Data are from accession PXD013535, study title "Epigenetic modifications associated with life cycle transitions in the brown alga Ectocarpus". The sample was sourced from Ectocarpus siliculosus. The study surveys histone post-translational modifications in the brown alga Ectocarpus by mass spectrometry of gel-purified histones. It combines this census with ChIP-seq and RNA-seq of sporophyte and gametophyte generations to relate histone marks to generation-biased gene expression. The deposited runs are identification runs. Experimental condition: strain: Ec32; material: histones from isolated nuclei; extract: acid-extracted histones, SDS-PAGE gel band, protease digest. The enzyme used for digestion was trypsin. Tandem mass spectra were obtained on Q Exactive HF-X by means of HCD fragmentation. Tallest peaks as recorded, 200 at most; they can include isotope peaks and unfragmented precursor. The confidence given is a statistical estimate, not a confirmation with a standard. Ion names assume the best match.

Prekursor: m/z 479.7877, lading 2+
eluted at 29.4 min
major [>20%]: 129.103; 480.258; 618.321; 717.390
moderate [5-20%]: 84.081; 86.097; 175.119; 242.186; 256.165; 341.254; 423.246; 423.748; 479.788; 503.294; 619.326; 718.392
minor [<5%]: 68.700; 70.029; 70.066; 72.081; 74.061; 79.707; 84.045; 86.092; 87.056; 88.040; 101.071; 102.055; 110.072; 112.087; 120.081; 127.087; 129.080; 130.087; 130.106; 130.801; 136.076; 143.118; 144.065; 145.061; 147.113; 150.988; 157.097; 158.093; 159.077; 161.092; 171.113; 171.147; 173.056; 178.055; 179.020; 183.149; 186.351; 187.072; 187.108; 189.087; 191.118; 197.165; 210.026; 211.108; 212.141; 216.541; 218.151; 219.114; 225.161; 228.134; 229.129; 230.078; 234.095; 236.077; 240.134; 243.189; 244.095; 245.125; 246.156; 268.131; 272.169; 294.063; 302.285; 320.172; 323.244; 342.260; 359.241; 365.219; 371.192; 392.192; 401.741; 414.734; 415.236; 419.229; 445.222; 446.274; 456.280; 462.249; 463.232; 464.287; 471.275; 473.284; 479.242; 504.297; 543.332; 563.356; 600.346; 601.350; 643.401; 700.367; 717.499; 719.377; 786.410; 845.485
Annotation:
y1+: 175.12
y2+: 246.16
y3+: 359.24
y4+: 446.27
y5+: 503.29
y6+: 618.32
y7+: 717.39
y8+: 845.49
y8++: 423.25
b2+: 242.19
b3+: 341.25
b4+: 456.28
y1-NH3+: 158.09
y2-NH3+: 229.13
y7-NH3+: 700.37
y8-NH3++: 414.73
b2-NH3+: 225.16
b3-H2O+: 323.24
parent-NH3++: 471.28
parent++: 479.79
internal-GS: 145.06
internal-N[+0.9840]G: 173.06
imm. V: 72.08
imm. K-NH3: 84.08
imm. L/I: 86.10
imm. R-NH3: 112.09
b2+ isotope: 243.19
b3+ isotope: 342.26
y8-NH3++ isotope: 415.24
y8++ isotope: 423.75
y5+ isotope: 504.30
y6+ isotope: 619.33
y7+ isotope: 718.39
Potential peptides:
- LKVN[+0.9840]GSLAR	very high, 99%
PTMs: deamidation on N4 | Formula: C41H75N13O13 | Error: +0.1 ppm | Bond coverage: 8 of 8 | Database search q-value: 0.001 | Protein: 40S ribosomal protein S25 (Esi_0090_0028, D8LTW6) | Protein positions: 70-78 | Protein's organism: Ectocarpus siliculosus | Measured neutral mass: 957.561 Da | Order not fixed by the main ion series: none